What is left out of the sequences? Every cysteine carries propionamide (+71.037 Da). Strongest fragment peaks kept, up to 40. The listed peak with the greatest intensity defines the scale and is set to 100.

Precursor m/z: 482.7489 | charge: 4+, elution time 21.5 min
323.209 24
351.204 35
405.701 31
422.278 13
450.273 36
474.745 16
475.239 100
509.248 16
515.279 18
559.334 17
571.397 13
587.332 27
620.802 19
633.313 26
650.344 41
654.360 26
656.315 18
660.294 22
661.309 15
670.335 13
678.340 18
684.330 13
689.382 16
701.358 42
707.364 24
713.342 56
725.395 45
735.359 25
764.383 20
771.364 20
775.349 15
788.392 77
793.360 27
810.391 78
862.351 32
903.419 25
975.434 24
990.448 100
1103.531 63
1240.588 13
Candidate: THPGPVVHLSDSPRDEGK
Est. probability: 0.90
Mods: none
Elemental formula: C82H130N26O28
Error: +6.1 ppm
Backbone bonds with an ion: 7 of 17
Protein match: Syntaxin-binding protein 5-like (STXBP5L, Q9Y2K9)
Position in protein: 206-223
Protein's organism: Homo sapiens
Neutral mass: 1926.966 Da
Order not fixed by the main ion series: T1-V6, P13-K18
Ion assignments:
990.448	y9
788.392	y7
1103.531	y10
701.358	y6
450.273	PGPVV internal
351.204	PGPV internal
587.332	PGPVVH internal
903.419	y8
771.364	y7-NH3
620.802	y11++
1240.588	y11
670.335	y12++
684.330	y6-NH3

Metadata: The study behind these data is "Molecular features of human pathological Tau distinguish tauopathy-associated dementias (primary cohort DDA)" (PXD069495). Organism(s): Homo sapiens. Experimental condition: material: cerebral cortex; clinical group: Alzheimer disease; extract: sarkosyl-insoluble fraction. For digestion, trypsin was used. Mass spectrometer used: timsTOF Pro.